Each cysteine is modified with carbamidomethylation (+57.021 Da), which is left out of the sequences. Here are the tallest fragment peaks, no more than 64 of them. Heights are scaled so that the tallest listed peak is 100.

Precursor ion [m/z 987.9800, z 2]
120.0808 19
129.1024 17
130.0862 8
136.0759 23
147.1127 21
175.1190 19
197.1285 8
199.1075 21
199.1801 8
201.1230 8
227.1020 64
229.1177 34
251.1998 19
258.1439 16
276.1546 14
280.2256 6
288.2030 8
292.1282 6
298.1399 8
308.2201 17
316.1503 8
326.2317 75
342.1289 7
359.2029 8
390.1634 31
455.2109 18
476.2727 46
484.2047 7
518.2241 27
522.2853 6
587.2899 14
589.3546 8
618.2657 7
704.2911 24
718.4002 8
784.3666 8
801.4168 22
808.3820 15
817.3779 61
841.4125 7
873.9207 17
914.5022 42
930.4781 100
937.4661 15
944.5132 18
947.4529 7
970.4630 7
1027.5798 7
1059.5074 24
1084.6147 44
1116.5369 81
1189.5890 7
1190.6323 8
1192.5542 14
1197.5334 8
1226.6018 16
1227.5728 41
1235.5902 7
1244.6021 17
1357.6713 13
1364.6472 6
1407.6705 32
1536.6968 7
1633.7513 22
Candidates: {"IDLPEYQGEPDEISIQ[+0.9840]K": "99%"}
Modified residues: deamidation on Q16
Molecular formula: C87H135N19O33
Calculated mass: 1973.9470 Da
From protein: Inosine triphosphate pyrophosphatase (ITPA, Q9BY32)
Position in protein: 40-56
Organism: Homo sapiens
Neutral mass: 1973.945 Da
Interpreted peaks: 129.1024: y1-H2O, 130.0862: y1-NH3, 136.0759: immonium Y, 147.1127: y1, 199.1075: internal-PE-CO, 201.1230: a2, 227.1020: internal-PE, 229.1177: b2, 258.1439: y2-H2O, 276.1546: y2, 292.1282: internal-YQ, 342.1289: internal-EPD, 390.1634: internal-PEY, 455.2109: internal-DLPE, 476.2727: y4, 518.2241: internal-PEYQ, 589.3546: y5, 704.2911: internal-PEYQGE, 718.4002: y6, 808.3820: y14-H2O^2, 817.3779: y14^2, 841.4125: b7-H2O, 873.9207: y15^2, 930.4781: y8, 1059.5074: y9, 1116.5369: y10, 1226.6018: y11-H2O, 1227.5728: y11-NH3, 1244.6021: y11, 1407.6705: y12, 1536.6968: y13, 1633.7513: y14

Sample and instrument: The specimen is from Homo sapiens. Recorded for this sample: run type: fraction series; strain: HEK293; material: cells; dose: 250 µg peptide; fraction: 01. Proteolytic enzyme: trypsin. Note that fragmentation was by HCD.